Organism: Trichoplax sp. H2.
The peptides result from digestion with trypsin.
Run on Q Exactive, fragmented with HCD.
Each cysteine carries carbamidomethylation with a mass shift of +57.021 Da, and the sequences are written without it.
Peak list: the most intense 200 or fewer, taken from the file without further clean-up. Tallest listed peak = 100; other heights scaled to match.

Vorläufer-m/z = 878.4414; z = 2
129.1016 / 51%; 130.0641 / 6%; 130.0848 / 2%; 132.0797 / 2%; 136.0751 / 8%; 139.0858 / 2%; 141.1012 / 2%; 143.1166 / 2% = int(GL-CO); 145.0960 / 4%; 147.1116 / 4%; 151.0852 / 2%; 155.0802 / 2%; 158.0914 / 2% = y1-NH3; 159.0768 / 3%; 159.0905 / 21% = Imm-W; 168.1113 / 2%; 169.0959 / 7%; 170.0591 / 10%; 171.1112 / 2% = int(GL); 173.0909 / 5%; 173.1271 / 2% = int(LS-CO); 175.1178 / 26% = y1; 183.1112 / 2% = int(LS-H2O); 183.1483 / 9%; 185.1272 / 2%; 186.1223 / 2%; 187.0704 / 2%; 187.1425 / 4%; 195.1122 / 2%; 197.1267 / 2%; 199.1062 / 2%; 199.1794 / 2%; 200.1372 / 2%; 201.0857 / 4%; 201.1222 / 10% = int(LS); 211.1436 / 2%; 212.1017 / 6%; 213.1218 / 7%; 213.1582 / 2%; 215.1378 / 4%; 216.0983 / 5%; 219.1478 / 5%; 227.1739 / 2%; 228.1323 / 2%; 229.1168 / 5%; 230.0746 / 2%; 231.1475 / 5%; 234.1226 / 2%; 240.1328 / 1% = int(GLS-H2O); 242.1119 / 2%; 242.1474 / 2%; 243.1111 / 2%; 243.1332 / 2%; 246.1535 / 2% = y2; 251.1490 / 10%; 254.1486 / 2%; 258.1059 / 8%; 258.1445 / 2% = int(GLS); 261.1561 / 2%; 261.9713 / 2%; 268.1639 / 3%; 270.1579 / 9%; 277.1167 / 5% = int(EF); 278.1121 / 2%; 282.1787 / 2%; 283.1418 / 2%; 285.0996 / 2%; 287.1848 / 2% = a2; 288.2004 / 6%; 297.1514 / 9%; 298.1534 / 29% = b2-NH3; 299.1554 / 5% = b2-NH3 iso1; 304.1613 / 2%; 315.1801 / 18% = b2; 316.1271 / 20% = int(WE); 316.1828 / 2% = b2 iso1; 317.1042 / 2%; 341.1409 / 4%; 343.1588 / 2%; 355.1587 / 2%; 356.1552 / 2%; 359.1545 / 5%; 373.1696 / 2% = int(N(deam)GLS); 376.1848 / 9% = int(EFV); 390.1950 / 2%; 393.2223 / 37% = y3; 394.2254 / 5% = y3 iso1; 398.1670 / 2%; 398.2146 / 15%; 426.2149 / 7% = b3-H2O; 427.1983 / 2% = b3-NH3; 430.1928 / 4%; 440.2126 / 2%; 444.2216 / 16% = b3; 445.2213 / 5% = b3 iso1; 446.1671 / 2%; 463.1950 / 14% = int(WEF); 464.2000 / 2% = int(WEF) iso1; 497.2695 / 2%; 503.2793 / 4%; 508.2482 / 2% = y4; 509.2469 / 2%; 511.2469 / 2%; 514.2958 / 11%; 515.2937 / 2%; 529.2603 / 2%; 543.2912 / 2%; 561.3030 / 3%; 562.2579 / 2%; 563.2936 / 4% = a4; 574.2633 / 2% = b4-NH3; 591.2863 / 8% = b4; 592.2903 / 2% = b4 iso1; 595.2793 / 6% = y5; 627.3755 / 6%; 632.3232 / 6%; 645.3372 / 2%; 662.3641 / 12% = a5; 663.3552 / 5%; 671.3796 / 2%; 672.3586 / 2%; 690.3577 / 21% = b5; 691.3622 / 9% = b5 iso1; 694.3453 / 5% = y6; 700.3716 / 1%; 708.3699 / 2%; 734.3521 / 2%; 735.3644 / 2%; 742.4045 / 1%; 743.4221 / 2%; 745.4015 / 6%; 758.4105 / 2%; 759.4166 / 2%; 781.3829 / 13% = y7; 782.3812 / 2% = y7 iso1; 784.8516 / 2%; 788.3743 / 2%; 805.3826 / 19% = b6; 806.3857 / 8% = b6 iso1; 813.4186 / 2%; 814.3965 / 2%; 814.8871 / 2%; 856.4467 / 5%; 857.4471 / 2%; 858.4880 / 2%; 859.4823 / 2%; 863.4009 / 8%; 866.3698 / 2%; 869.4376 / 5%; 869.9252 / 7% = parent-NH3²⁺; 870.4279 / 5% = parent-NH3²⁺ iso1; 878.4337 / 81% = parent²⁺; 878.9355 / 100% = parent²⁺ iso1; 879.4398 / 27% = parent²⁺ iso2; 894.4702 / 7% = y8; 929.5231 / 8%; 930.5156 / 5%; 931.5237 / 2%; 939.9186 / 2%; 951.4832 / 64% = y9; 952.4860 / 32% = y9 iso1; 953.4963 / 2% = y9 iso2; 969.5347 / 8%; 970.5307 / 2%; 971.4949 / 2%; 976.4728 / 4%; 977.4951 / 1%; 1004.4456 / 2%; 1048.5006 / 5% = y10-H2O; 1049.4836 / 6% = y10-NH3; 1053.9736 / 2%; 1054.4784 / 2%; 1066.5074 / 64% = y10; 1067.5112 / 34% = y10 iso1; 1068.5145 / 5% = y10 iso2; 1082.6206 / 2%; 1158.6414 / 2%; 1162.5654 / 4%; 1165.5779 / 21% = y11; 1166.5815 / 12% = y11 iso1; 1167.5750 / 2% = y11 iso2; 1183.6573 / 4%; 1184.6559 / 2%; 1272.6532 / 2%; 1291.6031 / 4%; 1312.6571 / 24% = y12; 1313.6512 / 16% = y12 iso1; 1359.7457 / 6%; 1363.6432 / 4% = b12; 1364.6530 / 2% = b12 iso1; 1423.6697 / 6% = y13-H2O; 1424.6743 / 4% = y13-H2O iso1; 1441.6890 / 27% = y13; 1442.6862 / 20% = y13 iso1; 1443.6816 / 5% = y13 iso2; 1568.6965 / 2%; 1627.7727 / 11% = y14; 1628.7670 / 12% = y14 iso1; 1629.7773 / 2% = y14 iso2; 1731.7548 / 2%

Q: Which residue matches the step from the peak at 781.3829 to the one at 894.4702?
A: Difference 113.0873, in line with leucine or isoleucine (L/I) (residue mass 113.0841).

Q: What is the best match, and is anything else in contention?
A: KWEFVN(deam)GLSVSDFAR
Reliability: 0.99